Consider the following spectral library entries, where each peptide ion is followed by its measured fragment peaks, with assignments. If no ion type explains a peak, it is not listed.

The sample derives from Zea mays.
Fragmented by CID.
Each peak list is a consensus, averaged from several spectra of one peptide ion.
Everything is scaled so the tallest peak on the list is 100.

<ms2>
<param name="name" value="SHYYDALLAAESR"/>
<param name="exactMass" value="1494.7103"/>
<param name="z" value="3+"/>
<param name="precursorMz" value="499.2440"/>
<MZ>262.15 388.15 391.19 462.22 533.26 551.22 646.34 666.24 709.28 719.26 737.28 822.37 850.36 963.44</MZ>
<abundance>9 13 13 49 100 9 61 29 17 9 80 15 47 7</abundance>
<assignment>"y2" "b3" "y3" "y4" "y5" "b4" "y6" "b5" "a6" "b6-18" "b6" "a7" "b7" "b8"</assignment>
</ms2>
Certainty: 99%

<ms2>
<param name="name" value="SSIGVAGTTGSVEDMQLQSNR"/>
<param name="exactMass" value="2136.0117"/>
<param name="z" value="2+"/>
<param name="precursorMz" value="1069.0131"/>
<MZ>270.17 345.17 376.19 416.25 444.24 487.28 504.24 505.25 515.27 572.29 617.33 673.34 745.40 831.41 876.42 981.98 1025.50 1059.99 1060.49 1061.01 1120.49 1128.55 1306.60</MZ>
<abundance>25 17 25 14 59 15 56 16 54 16 95 54 29 14 24 19 19 55 100 25 22 15 14</abundance>
<assignment>"internal IGV" "b4" "y3" "a5" "b5" "a6" "y4" "y4 iso1" "b6" "b7" "y5" "b8" "y6" "b10" "y7" "y19^2" "y20^2" "parent-18^2" "parent-17^2" "parent-17^2 iso1" "y9" "b13-18" "y11"</assignment>
</ms2>
Certainty: 99%

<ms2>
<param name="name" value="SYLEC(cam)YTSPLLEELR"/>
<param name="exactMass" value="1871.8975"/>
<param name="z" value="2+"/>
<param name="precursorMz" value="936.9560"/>
<MZ>251.10 364.18 417.24 493.22 546.28 625.25 653.25 659.36 690.84 772.45 811.89 812.40 816.31 869.50 899.35 917.36 927.94 956.53 986.38 1004.38 1005.40 1057.57 1220.63 1380.67</MZ>
<abundance>9 21 17 47 21 12 24 20 16 12 24 27 31 100 14 20 15 53 18 19 8 54 21 17</abundance>
<assignment>"b2" "b3" "y3" "b4" "y4" "a5" "b5" "y5" "y11^2" "y6" "y13^2" "y13^2 iso1" "b6" "y7" "b7-18" "b7" "parent-18^2" "y8" "b8-18" "b8" "b8 iso1" "y9" "y10" "y11"</assignment>
</ms2>
Certainty: 99%

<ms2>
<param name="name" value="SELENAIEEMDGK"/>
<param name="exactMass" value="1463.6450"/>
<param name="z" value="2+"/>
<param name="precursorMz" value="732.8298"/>
<MZ>330.16 431.20 450.20 459.20 556.22 573.24 579.24 616.28 624.78 627.26 644.28 708.28 723.82 724.31 740.34 757.36 821.36 892.40 1006.44 1135.48 1248.57</MZ>
<abundance>26 11 22 31 24 15 33 17 29 33 48 99 15 23 15 20 100 58 89 54 20</abundance>
<assignment>"b3" "a4" "y4" "b4" "b5-17" "b5" "y5" "y11-17^2" "y11^2" "b6-17" "b6" "y6" "parent-18^2" "parent-17^2" "b7-17" "b7" "y7" "y8" "y9" "y10" "y11"</assignment>
</ms2>
Certainty: 99%